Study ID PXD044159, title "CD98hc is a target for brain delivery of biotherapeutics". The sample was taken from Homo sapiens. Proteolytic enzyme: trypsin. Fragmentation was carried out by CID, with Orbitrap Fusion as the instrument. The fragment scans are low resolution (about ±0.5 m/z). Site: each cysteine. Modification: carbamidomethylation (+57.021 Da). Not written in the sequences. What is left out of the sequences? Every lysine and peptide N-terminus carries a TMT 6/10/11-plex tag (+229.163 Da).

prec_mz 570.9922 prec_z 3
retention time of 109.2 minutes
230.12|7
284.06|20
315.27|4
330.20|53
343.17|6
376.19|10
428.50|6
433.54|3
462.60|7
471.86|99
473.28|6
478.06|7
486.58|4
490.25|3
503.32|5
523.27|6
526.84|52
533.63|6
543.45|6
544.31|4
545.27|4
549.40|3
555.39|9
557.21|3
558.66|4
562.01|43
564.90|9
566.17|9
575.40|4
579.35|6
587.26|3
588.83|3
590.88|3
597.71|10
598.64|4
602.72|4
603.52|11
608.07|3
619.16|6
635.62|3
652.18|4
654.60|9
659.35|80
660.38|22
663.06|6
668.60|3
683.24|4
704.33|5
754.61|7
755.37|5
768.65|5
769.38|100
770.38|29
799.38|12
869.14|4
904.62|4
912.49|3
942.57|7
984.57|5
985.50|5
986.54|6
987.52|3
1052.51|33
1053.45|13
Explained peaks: [(330.20, "y3^2"), (376.19, "y1"), (471.86, "y6^2"), (526.84, "b8^2"), (564.90, "prec-H2O^3"), (566.17, "b9-H2O^2"), (575.40, "b9^2"), (659.35, "y3"), (660.38, "y3 13C"), (769.38, "b5"), (942.57, "y6"), (1052.51, "b8"), (1053.45, "b8 13C")]
Shortlist:
#1 TPPPFPGEPWK | 0.99
Modified residues: only the fixed ones; Formula: C78[13C]8H125N15[15N]2O19; Calculated mass: 1709.9547 Da; Precursor mass error: +0.1 ppm; Cleavages seen: 4 of 10; Species: Homo sapiens; Observed mass: 1709.955 Da; Order not fixed by the main ion series: T1-F5, P6-E8